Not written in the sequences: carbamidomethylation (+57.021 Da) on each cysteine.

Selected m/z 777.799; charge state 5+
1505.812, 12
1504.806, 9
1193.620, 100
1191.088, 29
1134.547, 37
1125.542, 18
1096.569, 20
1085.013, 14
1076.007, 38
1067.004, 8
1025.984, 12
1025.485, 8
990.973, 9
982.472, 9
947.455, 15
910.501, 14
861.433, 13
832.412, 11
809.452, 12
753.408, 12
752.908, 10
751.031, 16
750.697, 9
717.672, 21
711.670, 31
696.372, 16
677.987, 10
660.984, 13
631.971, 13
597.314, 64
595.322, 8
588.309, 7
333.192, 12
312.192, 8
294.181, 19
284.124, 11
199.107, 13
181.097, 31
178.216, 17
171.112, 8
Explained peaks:
mz,ion
333.192,y2
595.322,y4
696.372,y5
809.452,y6
910.501,y7
1096.569,y9
1193.620,y10
597.314,y10²⁺
1504.806,y13
752.908,y13²⁺
832.412,b15²⁺
947.455,b17²⁺
631.971,b17³⁺
990.973,b18²⁺
660.984,b18³⁺
1085.013,b20²⁺
1134.547,b21²⁺
1191.088,b22²⁺
588.309,y10-H2O²⁺
1025.485,b19-H2O²⁺
1076.007,b20-H2O²⁺
1125.542,b21-H2O²⁺
171.112,int PT-CO
181.097,int PT-H2O
199.107,int PT
284.124,int PGE
294.181,int IPT-H2O
312.192,int IPT
753.408,y13²⁺ 13C
1025.984,b19-H2O²⁺ 13C
1505.812,y13 13C
Proposed peptides:
1. NMATRPYSIHAHGVQTESSTVIPTLPGETLTYVWK (prob. 90%)
Modified residues: none
Chemical formula: C174H270N46O53S
Matched intensity: 82%
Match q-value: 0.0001
Observed mass: 3883.959 Da

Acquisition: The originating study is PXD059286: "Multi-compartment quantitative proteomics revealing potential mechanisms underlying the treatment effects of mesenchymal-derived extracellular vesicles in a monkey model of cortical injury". Material from Macaca mulatta was analysed. Recorded for this sample: material: depleted plasma; health: cortical injury of primary motor cortex; time: 14 days after injury (before second infusion). The proteins had been digested by trypsin. Instrument and fragmentation method: Orbitrap Fusion Lumos, HCD.